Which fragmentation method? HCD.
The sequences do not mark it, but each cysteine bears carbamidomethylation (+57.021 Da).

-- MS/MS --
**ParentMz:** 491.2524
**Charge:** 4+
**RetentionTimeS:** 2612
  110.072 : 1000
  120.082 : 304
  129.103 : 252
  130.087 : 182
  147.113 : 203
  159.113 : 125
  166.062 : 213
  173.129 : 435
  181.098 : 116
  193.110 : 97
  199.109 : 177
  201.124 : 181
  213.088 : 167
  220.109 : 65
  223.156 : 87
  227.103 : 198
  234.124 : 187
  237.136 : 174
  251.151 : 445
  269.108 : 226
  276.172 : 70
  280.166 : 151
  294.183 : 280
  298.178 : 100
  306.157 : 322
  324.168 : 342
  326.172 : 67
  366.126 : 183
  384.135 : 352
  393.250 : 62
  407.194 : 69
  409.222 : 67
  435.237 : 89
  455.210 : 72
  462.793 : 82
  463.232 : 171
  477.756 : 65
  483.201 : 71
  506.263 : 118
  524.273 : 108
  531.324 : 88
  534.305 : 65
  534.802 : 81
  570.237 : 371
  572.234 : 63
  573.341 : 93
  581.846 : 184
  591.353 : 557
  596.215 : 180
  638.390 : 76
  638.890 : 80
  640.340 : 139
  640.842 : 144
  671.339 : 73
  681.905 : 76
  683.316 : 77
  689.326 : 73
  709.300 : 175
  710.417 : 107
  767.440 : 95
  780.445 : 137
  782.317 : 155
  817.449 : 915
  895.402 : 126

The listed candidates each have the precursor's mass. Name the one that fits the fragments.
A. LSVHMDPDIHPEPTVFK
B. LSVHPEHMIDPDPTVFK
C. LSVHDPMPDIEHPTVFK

Final answer: A, LSVHMDPDIHPEPTVFK.

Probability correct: 99%
Fragment ions: 147.113 -> y1; 294.183 -> y2; 393.250 -> y3; 591.353 -> y5; 817.449 -> y7; 477.756 -> y8++; 534.305 -> y9++; 640.340 -> y11++; 201.124 -> b2; 683.316 -> b6; 895.402 -> b8; 129.103 -> y1-H2O; 130.087 -> y1-NH3; 276.172 -> y2-H2O; 573.341 -> y5-H2O; 173.129 -> a2; 181.098 -> int(PT-H2O); 199.109 -> int(PT); 213.088 -> int(DP); 223.156 -> int(IH-CO); 227.103 -> int(PE); 237.136 -> int(VH); 251.151 -> int(IH); 269.108 -> int(HM); 280.166 -> int(PTV-H2O); 298.178 -> int(PTV); 306.157 -> int(SVH-H2O); 324.168 -> int(SVH); 326.172 -> int(PDI); 384.135 -> int(HMD); 455.210 -> int(SVHM); 463.232 -> int(PDIH); 483.201 -> int(VHMD); 524.273 -> int(PEPTV); 671.339 -> int(PEPTVF); 689.326 -> int(PDIHPE); 110.072 -> H immonium; 120.082 -> F immonium; 534.802 -> y9++ M+1; 640.842 -> y11++ M+1